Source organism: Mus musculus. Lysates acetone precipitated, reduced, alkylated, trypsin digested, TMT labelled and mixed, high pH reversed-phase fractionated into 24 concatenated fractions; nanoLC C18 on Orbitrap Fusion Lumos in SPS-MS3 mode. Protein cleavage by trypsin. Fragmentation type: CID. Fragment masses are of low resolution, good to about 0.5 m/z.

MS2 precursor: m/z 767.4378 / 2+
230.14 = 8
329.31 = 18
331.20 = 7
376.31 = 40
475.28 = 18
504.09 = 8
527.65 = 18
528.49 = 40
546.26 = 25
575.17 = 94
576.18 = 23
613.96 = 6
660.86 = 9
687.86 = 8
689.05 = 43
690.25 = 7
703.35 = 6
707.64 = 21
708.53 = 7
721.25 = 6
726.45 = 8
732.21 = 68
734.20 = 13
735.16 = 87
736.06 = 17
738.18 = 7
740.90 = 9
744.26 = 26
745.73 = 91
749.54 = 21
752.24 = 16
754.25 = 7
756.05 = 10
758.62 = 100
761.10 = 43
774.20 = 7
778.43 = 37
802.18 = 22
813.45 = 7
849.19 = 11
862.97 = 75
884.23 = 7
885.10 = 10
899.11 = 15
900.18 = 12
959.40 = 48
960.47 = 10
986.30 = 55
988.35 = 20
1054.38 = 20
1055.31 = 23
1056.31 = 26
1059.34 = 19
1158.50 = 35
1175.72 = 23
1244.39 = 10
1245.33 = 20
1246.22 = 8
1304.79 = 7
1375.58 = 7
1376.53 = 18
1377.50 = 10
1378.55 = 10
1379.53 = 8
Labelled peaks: a1 331.20, y1 376.31, y2 475.28, y3 546.26, b3 575.17, b3 isotope 576.18, b4 689.05, y4 732.21, precursor-H2O^2+ 758.62, a5 774.20, b5 802.18, y6 959.40, y6 isotope 960.47, b6 988.35, b7 1059.34, b8 1158.50, y8 1175.72
Peptide matches:
- [TMT6plex]-ETDNLWAVK[TMT6plex]	99%
Modified residues: a TMT 6/10/11-plex tag on the N-terminus and a TMT 6/10/11-plex tag on K9
Monoisotopic mass: 1532.8604 Da
Error: +0.4 ppm
Share of listed intensity explained: 40%
Backbone bonds with an ion: 7 of 8
From protein: Intermembrane lipid transfer protein VPS13C (Vps13c, Q8BX70)
Taxon: Mus musculus
Order taken from the database: T2-D3